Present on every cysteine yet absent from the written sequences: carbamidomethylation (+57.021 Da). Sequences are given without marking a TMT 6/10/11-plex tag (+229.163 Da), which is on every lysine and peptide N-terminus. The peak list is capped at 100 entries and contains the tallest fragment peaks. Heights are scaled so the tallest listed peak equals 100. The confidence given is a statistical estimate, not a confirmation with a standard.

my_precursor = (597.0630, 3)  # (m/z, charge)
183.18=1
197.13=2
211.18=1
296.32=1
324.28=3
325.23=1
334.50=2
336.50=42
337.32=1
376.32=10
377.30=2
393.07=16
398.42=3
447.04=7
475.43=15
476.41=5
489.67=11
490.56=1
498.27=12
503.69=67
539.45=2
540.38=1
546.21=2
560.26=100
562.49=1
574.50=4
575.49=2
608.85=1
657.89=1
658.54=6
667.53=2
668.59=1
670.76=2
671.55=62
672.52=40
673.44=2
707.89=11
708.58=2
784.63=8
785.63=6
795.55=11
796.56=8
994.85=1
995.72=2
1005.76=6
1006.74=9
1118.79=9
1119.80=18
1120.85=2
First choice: PLVQQPILPVVK, probability 0.99
Cleavages seen: 9 of 11
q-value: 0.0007
Protein: RNA-binding protein 26 (RBM26, Q5T8P6)
Protein's organism: Homo sapiens
Ions assigned: 376.32 y1+, 475.43 y2+, 574.50 y3+, 671.55 y4+, 336.50 y4++, 784.63 y5+, 393.07 y5++, 994.85 y7+, 498.27 y7++, 539.45 b3+, 667.53 b4+, 795.55 b5+, 398.42 b5++, 447.04 b6++, 1005.76 b7+, 503.69 b7++, 1118.79 b8+, 560.26 b8++, 707.89 b11++, 489.67 y7-NH3++, 377.30 y1+ isotope, 476.41 y2+ isotope, 668.59 b4+ isotope

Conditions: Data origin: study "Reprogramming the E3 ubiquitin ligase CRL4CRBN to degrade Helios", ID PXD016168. Species sampled: Homo sapiens. Sample conditions: run type: fraction series; strain: Jurkat; material: cells; health: T-cell acute lymphoblastic leukemia cell line; time: 4 hours; tmt channels: vehicle (DMSO) x3, ALV1 1 µM, ALV2 1 µM; fraction: 16. The protease here was trypsin. Mass spectrometer Orbitrap Fusion Lumos, fragmentation CID. Fragment tolerance: 0.5 m/z.